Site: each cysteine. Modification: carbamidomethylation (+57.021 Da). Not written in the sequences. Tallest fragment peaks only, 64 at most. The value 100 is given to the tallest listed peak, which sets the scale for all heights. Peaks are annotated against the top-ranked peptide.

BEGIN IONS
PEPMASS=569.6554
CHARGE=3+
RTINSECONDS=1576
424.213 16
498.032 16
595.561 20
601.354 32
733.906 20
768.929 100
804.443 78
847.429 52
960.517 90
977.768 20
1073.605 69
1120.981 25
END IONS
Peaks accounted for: 847.429 -> y7; 424.213 -> y7(2+); 960.517 -> y8; 1073.605 -> y9; 601.354 -> y10(2+); 768.929 -> y13(2+); 804.443 -> y14(2+)
Leading candidate: VAATYKILSNDEVKR
Estimated confidence: 0.90
Alternative assignments: none found
PTMs: none
Calculated mass: 1705.9363 Da
Backbone bonds with an ion: 6 of 14
Observed mass: 1705.944 Da
Order taken from the database: A3-Y5, S9-R15

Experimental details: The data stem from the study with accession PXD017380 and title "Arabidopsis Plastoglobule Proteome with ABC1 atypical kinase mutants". This sample is of Arabidopsis thaliana origin. Sample details: strain: Col-0; time: 2.5 weeks growth; medium: soil, 16 hour photoperiod. Enzymatic digestion was performed using trypsin. The experiment used Q Exactive as its mass spectrometer.